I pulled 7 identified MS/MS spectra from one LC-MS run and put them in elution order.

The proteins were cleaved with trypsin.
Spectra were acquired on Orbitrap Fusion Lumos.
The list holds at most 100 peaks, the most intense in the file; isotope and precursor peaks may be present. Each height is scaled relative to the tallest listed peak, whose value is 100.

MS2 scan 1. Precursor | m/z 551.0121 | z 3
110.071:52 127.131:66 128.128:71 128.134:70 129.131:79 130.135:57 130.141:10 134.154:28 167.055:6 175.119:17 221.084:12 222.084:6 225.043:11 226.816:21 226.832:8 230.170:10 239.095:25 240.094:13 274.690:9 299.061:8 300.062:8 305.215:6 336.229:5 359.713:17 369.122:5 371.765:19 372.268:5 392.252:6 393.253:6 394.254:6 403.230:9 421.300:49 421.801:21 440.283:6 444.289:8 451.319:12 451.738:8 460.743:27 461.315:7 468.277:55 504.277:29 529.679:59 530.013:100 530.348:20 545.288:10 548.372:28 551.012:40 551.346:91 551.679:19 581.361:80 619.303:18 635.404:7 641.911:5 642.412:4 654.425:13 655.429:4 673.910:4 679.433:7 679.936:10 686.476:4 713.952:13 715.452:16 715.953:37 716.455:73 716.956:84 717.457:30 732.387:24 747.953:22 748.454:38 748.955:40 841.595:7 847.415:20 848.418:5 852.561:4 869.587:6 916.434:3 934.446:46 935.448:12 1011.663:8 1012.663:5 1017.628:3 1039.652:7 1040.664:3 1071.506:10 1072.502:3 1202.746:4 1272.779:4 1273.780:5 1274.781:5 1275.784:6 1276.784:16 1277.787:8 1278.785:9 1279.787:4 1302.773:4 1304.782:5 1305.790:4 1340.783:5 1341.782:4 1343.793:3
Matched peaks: {"451.319": "y1", "548.372": "y2", "274.690": "y2++", "635.404": "y3", "461.315": "b1", "336.229": "b3++", "869.587": "b5", "654.425": "b3-NH3", "852.561": "b5-NH3", "1039.652": "b7-CH4SO", "841.595": "a5", "529.679": "parent-CH4SO+++", "551.012": "parent+++", "305.215": "intact tag", "127.131": "reporter ion", "128.128": "reporter ion", "128.134": "reporter ion", "129.131": "reporter ion", "130.135": "reporter ion", "130.141": "reporter ion", "134.154": "reporter ion", "530.013": "parent-CH4SO+++ isotope", "530.348": "parent-CH4SO+++ 2nd isotope", "655.429": "b3-NH3 isotope", "1040.664": "b7-CH4SO isotope"}
Possible sequences: {"[TMTpro]-RPLVVM[Oxidation]SPK[TMTpro]": "high"}
PTMs: a TMTpro tag on the N-terminus, oxidation on M6 and a TMTpro tag on K9; Theoretical neutral mass: 1650.0148 Da
Probably mixed in: [TMTpro]-YLHSDIDTVER (3+), giving y1 175.119, y3 403.230, y4 504.277, b2 581.361, y5 619.303, y6 732.387, y7 847.415, y8 934.446, y9 1071.506

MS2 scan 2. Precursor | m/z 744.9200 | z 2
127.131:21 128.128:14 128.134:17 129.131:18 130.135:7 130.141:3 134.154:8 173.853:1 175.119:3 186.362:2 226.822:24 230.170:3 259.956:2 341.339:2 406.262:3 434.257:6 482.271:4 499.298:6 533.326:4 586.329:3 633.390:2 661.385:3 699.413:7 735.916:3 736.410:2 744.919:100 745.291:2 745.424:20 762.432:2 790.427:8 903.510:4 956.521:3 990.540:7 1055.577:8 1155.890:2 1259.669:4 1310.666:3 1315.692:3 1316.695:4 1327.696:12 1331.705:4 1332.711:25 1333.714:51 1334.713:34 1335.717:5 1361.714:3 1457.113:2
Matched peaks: {"175.119": "y1", "499.298": "y4", "586.329": "y5", "699.413": "y6", "956.521": "y8", "1055.577": "y9", "434.257": "b1", "533.326": "b2", "661.385": "b3", "790.427": "b4", "903.510": "b5", "990.540": "b6", "482.271": "y4-NH3", "406.262": "a1", "633.390": "a3", "762.432": "a4", "735.916": "parent-H2O++", "744.919": "parent++", "127.131": "reporter ion", "128.128": "reporter ion", "128.134": "reporter ion", "129.131": "reporter ion", "130.135": "reporter ion", "130.141": "reporter ion", "134.154": "reporter ion", "745.424": "parent++ isotope"}
Possible sequences: {"[TMTpro]-EVQEISPNLR": "very high"}
PTMs: a TMTpro tag on the N-terminus; Theoretical neutral mass: 1487.8268 Da

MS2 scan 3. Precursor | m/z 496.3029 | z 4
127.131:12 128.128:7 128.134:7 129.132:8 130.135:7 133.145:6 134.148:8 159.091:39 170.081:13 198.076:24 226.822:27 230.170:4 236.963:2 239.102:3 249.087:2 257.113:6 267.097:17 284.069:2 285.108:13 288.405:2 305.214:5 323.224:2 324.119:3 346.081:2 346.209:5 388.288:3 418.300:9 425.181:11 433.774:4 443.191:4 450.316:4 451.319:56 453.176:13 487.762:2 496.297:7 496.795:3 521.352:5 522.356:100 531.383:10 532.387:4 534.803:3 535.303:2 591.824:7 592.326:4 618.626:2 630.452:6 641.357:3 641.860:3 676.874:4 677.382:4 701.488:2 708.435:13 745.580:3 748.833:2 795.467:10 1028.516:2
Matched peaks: {"433.774": "y5++", "534.803": "y7++", "591.824": "y8++", "641.357": "y9++", "676.874": "y10++", "418.300": "b1", "531.383": "b2", "630.452": "b3", "701.488": "b4", "305.214": "intact tag", "127.131": "reporter ion", "128.128": "reporter ion", "128.134": "reporter ion", "129.132": "reporter ion", "130.135": "reporter ion", "133.145": "reporter ion", "134.148": "reporter ion", "532.387": "b2 isotope", "535.303": "y7++ isotope", "592.326": "y8++ isotope", "641.860": "y9++ isotope", "677.382": "y10++ isotope"}
Possible sequences: {"[TMTpro]-LIVAVNSDASTK[TMTpro]R": "high"}
PTMs: a TMTpro tag on the N-terminus and a TMTpro tag on K12; Theoretical neutral mass: 1981.1817 Da

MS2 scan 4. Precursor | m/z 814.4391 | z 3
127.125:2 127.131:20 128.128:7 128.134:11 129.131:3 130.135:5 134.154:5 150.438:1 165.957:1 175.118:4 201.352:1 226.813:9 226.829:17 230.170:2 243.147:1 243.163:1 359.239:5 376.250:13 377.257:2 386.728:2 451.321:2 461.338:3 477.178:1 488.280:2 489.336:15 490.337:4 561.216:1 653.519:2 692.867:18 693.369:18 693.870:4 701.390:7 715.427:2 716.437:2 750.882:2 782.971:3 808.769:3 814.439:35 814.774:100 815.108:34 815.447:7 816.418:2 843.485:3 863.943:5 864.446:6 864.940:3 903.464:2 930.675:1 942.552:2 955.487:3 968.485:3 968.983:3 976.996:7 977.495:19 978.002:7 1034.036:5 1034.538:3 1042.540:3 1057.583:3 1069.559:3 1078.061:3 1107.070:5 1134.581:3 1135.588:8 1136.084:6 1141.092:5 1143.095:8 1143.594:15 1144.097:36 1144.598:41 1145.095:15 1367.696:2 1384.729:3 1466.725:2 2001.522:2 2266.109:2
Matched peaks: {"175.118": "y1", "359.239": "y3", "488.280": "y4", "701.390": "y6", "816.418": "y7", "1384.729": "y12", "692.867": "y12++", "863.943": "y16++", "976.996": "y18++", "376.250": "b1", "489.336": "b2", "715.427": "b4", "843.485": "b6", "942.552": "b7", "1057.583": "b8", "955.487": "y8-NH3", "1367.696": "y12-NH3", "968.485": "y18-NH3++", "461.338": "a2", "808.769": "parent-NH3+++", "814.439": "parent+++", "127.125": "reporter ion", "127.131": "reporter ion", "128.128": "reporter ion", "128.134": "reporter ion", "129.131": "reporter ion", "130.135": "reporter ion", "134.154": "reporter ion", "377.257": "b1 isotope", "490.337": "b2 isotope", "693.369": "y12++ isotope", "693.870": "y12++ 2nd isotope", "814.774": "parent+++ isotope", "815.108": "parent+++ 2nd isotope", "815.447": "parent+++ 3rd isotope", "864.446": "y16++ isotope", "864.940": "y16++ 2nd isotope", "968.983": "y18-NH3++ isotope"}
Possible sequences: {"[TMTpro]-AIPEGAVDNGQLRDVNEAIR": "very high"}
PTMs: a TMTpro tag on the N-terminus; Theoretical neutral mass: 2440.2995 Da

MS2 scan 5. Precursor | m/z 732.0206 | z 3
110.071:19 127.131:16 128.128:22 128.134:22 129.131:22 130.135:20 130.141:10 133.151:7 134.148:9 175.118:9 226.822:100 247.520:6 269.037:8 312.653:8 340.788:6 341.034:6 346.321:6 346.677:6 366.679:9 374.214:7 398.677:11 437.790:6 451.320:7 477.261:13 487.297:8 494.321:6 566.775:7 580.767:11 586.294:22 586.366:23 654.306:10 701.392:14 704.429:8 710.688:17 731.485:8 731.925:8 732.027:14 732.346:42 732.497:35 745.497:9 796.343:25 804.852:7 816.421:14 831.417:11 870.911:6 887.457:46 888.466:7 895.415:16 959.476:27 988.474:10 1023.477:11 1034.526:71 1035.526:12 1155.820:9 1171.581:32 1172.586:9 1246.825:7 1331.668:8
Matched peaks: {"175.118": "y1", "374.214": "y3", "487.297": "y4", "586.366": "y5", "701.392": "y6", "816.421": "y7", "887.457": "y8", "1034.526": "y9", "1171.581": "y10", "586.294": "y10++", "477.261": "b2", "796.343": "b5", "895.415": "b6", "1023.477": "b7", "580.767": "b8++", "654.306": "b9++", "804.852": "b12++", "732.346": "b5-CH4SO", "831.417": "b6-CH4SO", "959.476": "b7-CH4SO", "710.688": "parent-CH4SO+++", "110.071": "immonium H", "127.131": "reporter ion", "128.128": "reporter ion", "128.134": "reporter ion", "129.131": "reporter ion", "130.135": "reporter ion", "130.141": "reporter ion", "133.151": "reporter ion", "134.148": "reporter ion", "888.466": "y8 isotope", "1035.526": "y9 isotope", "1172.586": "y10 isotope"}
Possible sequences: {"[TMTpro]-GDM[Oxidation]GDVQHFADDVIAQR": "very high"}
PTMs: a TMTpro tag on the N-terminus and oxidation on M3; Theoretical neutral mass: 2193.0445 Da

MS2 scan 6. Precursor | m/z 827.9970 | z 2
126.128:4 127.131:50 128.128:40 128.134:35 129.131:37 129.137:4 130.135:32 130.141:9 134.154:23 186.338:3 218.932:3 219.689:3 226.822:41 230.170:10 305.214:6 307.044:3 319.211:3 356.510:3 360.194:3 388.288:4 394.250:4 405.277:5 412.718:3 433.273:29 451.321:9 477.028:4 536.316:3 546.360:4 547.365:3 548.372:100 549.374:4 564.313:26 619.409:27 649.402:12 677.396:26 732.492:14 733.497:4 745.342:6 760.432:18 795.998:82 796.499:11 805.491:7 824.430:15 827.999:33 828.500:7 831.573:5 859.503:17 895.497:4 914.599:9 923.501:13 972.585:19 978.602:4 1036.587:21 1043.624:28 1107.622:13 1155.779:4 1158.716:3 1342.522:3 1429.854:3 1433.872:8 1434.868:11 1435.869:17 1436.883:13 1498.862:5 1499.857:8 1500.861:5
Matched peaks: {"451.321": "y1", "548.372": "y2", "619.409": "y3", "732.492": "y4", "978.602": "y6", "433.273": "b1", "564.313": "b2", "677.396": "b3", "824.430": "b4", "923.501": "b5", "1036.587": "b6", "1107.622": "b7", "914.599": "y6-CH4SO", "1158.716": "y8-CH4SO", "760.432": "b4-CH4SO", "859.503": "b5-CH4SO", "972.585": "b6-CH4SO", "1043.624": "b7-CH4SO", "405.277": "a1", "536.316": "a2", "649.402": "a3", "795.998": "parent-CH4SO++", "827.999": "parent++", "360.194": "int. IM[Oxidation]V", "305.214": "intact tag", "126.128": "reporter ion", "127.131": "reporter ion", "128.128": "reporter ion", "128.134": "reporter ion", "129.131": "reporter ion", "129.137": "reporter ion", "130.135": "reporter ion", "130.141": "reporter ion", "134.154": "reporter ion", "549.374": "y2 isotope", "733.497": "y4 isotope", "796.499": "parent-CH4SO++ isotope", "828.500": "parent++ isotope"}
Possible sequences: {"[TMTpro]-QMIM[Oxidation]VLAPK[TMTpro]": "very high"}
PTMs: a TMTpro tag on the N-terminus, oxidation on M4 and a TMTpro tag on K9; Theoretical neutral mass: 1653.9807 Da

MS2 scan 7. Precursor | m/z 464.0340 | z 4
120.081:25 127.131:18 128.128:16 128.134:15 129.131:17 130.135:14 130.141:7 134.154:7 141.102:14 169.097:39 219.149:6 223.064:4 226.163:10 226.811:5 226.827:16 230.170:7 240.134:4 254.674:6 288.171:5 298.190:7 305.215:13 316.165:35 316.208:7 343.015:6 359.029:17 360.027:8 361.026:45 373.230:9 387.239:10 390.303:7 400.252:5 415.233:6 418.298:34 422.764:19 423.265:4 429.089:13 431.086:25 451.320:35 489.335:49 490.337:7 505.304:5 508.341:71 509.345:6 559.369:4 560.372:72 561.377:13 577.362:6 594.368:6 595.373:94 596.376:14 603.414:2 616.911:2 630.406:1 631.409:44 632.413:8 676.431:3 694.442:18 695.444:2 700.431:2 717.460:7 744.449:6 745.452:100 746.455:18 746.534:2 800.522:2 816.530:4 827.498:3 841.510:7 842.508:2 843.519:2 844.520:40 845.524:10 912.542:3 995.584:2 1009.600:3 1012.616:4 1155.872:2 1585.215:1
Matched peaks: {"451.320": "y1", "226.163": "y1++", "508.341": "y2", "254.674": "y2++", "595.373": "y3", "298.190": "y3++", "694.442": "y4", "841.510": "y5", "912.542": "y6", "1009.600": "y7", "505.304": "y7++", "418.298": "b1", "489.335": "b2", "560.372": "b3", "631.409": "b4", "745.452": "b5", "844.520": "b6", "1012.616": "b8", "577.362": "y3-H2O", "676.431": "y4-H2O", "827.498": "b6-NH3", "995.584": "b8-NH3", "390.303": "a1", "603.414": "a4", "717.460": "a5", "816.530": "a6", "141.102": "int. PA-CO", "169.097": "int. PA", "316.165": "int. PAF", "415.233": "int. VPAF", "120.081": "immonium F", "305.215": "intact tag", "127.131": "reporter ion", "128.128": "reporter ion", "128.134": "reporter ion", "129.131": "reporter ion", "130.135": "reporter ion", "130.141": "reporter ion", "134.154": "reporter ion", "490.337": "b2 isotope", "509.345": "y2 isotope", "561.377": "b3 isotope", "596.376": "y3 isotope", "632.413": "b4 isotope", "695.444": "y4 isotope", "746.455": "b5 isotope", "842.508": "y5 isotope", "845.524": "b6 isotope"}
Possible sequences: {"[TMTpro]-IAAANVPAFVSGK[TMTpro]": "very high"}
PTMs: a TMTpro tag on the N-terminus and a TMTpro tag on K13; Theoretical neutral mass: 1852.1068 Da